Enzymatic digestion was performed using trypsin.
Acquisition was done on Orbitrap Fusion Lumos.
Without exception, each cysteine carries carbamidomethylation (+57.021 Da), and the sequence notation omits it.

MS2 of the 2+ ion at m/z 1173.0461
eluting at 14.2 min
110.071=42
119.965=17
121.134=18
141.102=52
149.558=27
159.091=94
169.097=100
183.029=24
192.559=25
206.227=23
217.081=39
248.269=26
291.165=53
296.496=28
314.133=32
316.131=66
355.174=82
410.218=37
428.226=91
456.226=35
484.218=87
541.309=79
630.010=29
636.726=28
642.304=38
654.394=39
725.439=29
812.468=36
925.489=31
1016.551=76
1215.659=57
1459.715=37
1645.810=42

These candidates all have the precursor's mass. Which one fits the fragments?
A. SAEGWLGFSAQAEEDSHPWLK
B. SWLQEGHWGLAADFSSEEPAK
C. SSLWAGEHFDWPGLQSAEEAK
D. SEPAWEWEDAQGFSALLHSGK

Candidate D.

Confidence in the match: 99%
Peaks accounted for: [(110.07, "immonium H"), (141.10, "internal PA-CO"), (159.09, "immonium W"), (169.10, "internal PA"), (217.08, "b2+"), (291.17, "y3+"), (314.13, "b3+"), (316.13, "internal WE"), (355.17, "internal PAW"), (410.22, "y4-H2O+"), (428.23, "y4+"), (484.22, "internal EPAW"), (541.31, "y5+"), (654.39, "y6+"), (725.44, "y7+"), (812.47, "y8+"), (1016.55, "y10+"), (1215.66, "y12+"), (1459.72, "y14+"), (1645.81, "y15+")]